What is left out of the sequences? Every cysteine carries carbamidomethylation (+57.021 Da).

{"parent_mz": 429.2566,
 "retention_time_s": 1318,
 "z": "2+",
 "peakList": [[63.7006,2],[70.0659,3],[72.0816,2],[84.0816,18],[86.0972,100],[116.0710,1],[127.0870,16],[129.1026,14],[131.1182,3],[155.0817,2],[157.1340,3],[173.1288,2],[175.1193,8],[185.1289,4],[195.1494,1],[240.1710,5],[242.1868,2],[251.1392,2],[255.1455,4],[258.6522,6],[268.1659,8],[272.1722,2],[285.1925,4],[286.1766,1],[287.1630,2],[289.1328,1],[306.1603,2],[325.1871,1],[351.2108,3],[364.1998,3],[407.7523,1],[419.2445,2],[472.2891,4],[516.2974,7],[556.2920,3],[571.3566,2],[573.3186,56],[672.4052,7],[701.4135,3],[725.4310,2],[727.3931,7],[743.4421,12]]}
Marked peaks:
Imm-L/I: 86.0972
y5: 573.3186
Imm-K-17: 84.0816
internal GP-28: 127.0870
a1: 129.1026
y1: 175.1193
b2-17: 268.1659
y4: 516.2974
y4^2: 258.6522
b2: 285.1925
Imm-P: 70.0659
y6: 701.4135
y6^2: 351.2108
y5-17: 556.2920
y3: 419.2445
y2: 306.1603
y5^2: 287.1630
internal GP: 155.0817
y2-17: 289.1328
b3-17: 325.1871
Best candidate: (+43.01)-LKGPLMR
Certainty: low
Close rivals: LK(+43.01)GPLMR [very low]
The peaks do not settle the modification site.
Protein: Nitrite oxidoreductase, alpha subunit (nxrA, A0A0S4KRS1)
Location: 131-137
Species: Candidatus Nitrospira
Precursor neutral mass: 856.499 Da

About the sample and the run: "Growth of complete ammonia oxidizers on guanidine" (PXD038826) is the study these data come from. Sample origin: Candidatus Nitrospira inopinata. Proteins were digested with trypsin. Fragmentation by HCD; spectra measured on Q Exactive HF.